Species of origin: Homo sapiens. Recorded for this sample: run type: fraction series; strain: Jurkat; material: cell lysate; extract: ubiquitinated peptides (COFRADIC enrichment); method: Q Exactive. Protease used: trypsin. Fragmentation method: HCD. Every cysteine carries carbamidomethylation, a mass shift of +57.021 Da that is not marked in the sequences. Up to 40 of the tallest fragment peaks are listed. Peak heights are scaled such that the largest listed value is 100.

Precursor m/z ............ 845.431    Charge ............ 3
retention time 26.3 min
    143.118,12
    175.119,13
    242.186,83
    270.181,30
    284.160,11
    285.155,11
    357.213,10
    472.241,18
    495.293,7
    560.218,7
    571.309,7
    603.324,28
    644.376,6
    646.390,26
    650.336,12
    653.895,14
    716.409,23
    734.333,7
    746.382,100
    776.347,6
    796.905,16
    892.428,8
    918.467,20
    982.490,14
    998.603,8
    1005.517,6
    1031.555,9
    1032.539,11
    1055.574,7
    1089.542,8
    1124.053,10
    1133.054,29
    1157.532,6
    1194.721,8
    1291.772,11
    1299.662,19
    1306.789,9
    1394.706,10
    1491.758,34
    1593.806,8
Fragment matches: {"143.118": "a1", "175.119": "y1", "242.186": "a2", "270.181": "b2", "357.213": "b3", "472.241": "b4", "571.309": "b5", "603.324": "y5", "716.409": "y6", "746.382": "y13++", "796.905": "y14++", "918.467": "y8", "982.490": "y17++", "1031.555": "y9", "1089.542": "y19++", "1124.053": "y20-H2O++", "1133.054": "y20++", "1394.706": "y12", "1491.758": "y13"}
Candidates: {"[+42.0106]-KVSDVEELTPPEHLSDLPPFSR": 0.85, "K[+42.0106]VSDVEELTPPEHLSDLPPFSR": 0.15}
The site of the modification is ambiguous.
Elemental formula: C113H176N28O38
Calculated mass: 2533.2700 Da
Intensity explained: 69%
Cleavages seen: 12 of 21
Protein match: Condensin-2 complex subunit G2 (NCAPG2, Q86XI2)
Measured neutral mass: 2533.271 Da
Residues whose order the peaks leave open: K1-V2, E6-L8, P11-H13, S15-D16, P18-S21